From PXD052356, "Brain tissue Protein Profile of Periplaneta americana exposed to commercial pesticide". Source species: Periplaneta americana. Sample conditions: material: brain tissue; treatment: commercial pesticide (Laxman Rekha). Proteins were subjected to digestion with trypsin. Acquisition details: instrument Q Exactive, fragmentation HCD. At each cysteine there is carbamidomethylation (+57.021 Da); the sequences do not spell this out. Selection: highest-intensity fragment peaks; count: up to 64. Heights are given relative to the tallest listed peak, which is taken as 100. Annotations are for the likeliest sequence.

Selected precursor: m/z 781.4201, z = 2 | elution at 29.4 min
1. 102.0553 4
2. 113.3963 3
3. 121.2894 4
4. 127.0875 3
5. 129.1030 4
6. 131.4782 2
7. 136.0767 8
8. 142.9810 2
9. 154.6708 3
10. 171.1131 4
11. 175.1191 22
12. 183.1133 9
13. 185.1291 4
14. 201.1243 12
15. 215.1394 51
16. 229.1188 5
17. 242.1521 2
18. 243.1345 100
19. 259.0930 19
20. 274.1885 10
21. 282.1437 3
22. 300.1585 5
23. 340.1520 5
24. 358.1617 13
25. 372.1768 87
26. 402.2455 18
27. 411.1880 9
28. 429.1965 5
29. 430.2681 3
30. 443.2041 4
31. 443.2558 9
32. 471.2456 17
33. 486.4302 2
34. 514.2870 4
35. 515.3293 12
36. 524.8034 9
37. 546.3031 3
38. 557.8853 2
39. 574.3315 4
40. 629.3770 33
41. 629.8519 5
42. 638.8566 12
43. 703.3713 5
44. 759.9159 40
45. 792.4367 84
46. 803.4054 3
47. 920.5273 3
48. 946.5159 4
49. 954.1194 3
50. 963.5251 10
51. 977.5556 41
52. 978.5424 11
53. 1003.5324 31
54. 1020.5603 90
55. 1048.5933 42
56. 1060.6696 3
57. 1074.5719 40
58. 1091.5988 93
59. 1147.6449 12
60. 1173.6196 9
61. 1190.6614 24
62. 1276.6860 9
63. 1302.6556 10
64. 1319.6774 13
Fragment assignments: -
Top hit: unidentified
Observed mass: 1560.826 Da